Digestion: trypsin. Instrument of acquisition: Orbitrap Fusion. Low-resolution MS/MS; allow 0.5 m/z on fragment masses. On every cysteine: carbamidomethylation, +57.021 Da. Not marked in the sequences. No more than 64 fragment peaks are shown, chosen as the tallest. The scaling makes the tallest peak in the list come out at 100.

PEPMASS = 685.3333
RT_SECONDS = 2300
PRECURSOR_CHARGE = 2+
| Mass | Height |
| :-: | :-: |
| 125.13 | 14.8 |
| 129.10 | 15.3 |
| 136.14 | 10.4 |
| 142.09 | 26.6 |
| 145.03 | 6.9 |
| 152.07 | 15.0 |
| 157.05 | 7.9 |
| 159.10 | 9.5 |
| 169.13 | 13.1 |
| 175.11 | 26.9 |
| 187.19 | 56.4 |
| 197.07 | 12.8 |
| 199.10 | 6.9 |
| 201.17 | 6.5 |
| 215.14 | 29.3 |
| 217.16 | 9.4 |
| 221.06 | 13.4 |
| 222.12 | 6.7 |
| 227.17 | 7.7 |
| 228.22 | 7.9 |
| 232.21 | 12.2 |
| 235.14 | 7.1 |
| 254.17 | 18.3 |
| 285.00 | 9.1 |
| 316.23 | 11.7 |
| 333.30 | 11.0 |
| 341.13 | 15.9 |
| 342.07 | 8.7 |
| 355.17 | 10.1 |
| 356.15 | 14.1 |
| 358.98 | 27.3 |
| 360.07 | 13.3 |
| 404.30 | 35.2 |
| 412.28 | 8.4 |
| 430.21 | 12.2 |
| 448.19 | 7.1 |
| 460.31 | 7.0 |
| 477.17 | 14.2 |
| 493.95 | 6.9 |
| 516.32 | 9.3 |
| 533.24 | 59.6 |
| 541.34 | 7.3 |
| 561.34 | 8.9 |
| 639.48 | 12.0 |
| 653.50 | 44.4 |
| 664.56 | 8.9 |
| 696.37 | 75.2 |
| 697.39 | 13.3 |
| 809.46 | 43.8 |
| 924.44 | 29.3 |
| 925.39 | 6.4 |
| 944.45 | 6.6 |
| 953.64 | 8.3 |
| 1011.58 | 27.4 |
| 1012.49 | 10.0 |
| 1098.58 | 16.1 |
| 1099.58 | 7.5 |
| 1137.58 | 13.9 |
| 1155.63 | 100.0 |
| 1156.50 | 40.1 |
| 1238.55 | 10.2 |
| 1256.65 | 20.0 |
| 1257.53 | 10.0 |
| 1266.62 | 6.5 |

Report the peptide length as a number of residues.
13 amino acid residues.

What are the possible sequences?
1. LTGSSDLYEATGR - firm, 99%

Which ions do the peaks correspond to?
y11 1155.63, y6 696.37, y5 533.24, a2 187.19, y7 809.46, y11 iso1 1156.50, y4 404.30, y8 924.44, b2 215.14, y9 1011.58, y1 175.11, y12 1256.65, b3-H2O 254.17, y10 1098.58, b4-H2O 341.13, y11-H2O 1137.58, y6 iso1 697.39, b2-H2O 197.07, y2 232.21, y3-NH3 316.23, y3 333.30, imm Y 136.14, y12-H2O 1238.55, y12 iso1 1257.53, y9 iso1 1012.49, y5-NH3 516.32, b6 561.34, y1-H2O 157.05, y10 iso1 1099.58, y8 iso1 925.39